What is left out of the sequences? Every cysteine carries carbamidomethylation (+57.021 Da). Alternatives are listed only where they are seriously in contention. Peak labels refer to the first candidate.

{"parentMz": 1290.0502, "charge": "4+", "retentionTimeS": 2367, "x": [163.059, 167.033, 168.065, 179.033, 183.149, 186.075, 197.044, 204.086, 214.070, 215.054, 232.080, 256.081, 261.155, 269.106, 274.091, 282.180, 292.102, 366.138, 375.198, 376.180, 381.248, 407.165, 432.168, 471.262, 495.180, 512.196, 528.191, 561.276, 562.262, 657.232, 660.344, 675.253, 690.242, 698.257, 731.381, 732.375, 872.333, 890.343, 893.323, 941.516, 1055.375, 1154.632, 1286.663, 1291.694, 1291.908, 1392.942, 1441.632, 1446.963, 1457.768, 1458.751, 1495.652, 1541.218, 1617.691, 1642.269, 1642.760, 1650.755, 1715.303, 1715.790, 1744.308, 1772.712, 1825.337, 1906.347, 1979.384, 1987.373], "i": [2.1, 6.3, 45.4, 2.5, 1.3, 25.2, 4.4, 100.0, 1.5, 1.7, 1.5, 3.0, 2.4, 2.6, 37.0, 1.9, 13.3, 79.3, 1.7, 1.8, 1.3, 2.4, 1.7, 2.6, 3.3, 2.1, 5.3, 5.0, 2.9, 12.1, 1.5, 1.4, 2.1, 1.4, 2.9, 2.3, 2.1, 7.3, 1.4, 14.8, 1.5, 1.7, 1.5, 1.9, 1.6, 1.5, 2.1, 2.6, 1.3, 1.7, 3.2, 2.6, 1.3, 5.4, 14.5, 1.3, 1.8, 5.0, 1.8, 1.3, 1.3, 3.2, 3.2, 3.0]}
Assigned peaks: no ion series assigned
Proposed peptides: no confident match
Observed mass: 5156.172 Da

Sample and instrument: Peptides were generated by digestion with trypsin. Fragmentation: HCD.